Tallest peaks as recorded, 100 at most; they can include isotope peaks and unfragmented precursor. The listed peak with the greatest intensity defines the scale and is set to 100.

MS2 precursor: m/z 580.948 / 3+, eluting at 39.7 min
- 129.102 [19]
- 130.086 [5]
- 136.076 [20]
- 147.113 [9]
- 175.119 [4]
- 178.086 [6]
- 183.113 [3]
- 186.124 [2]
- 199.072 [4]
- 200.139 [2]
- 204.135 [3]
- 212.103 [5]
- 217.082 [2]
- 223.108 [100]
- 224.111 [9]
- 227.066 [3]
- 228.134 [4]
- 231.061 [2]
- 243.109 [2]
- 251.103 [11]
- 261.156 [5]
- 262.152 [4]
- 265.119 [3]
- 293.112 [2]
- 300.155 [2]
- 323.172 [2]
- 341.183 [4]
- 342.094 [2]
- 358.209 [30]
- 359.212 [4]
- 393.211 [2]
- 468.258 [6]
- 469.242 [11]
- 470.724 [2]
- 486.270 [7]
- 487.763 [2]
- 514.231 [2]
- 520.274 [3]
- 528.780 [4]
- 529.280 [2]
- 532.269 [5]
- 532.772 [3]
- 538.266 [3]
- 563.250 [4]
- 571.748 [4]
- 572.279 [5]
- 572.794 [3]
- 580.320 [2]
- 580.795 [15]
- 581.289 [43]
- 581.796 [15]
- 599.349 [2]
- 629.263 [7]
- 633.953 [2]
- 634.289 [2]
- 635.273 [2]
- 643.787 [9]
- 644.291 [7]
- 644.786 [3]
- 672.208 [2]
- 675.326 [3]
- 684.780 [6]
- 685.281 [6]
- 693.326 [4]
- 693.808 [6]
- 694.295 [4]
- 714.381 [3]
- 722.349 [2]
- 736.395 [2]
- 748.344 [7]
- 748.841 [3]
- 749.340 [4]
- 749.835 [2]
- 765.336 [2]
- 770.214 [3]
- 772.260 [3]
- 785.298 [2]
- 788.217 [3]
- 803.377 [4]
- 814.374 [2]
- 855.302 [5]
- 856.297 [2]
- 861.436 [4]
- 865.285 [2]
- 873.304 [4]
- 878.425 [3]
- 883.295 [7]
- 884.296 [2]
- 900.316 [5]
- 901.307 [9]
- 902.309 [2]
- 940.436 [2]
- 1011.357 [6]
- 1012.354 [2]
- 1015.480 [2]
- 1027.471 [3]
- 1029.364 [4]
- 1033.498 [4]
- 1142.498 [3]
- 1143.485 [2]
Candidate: LNQVC(+71.04)ATHQHFESR
How sure: 0.40
Measured neutral mass: 1739.822 Da
Identified fragments:
175.119	y1+
200.139	a2+
228.134	b2+
262.152	y2+
470.724	y7++
538.266	y4+
635.273	y10-NH3++
643.787	y10++
644.291	y10++ iso1
675.326	y5+
693.326	y11++
748.344	y12-H2O++
748.841	y12-H2O++ iso1
749.340	y12-H2O++ iso2
749.835	y12-H2O++ iso3
803.377	y6+
814.374	y13++
940.436	y7+

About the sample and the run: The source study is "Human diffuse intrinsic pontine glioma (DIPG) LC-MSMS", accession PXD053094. Organism of origin: Homo sapiens. Sample details: material: anti-Flag immunoprecipitate from whole-cell lysate; extract: Flag affinity pull-down, SDS-PAGE gel bands. The proteins were cleaved with trypsin. The spectra come from Q Exactive HF, and fragmentation was by HCD.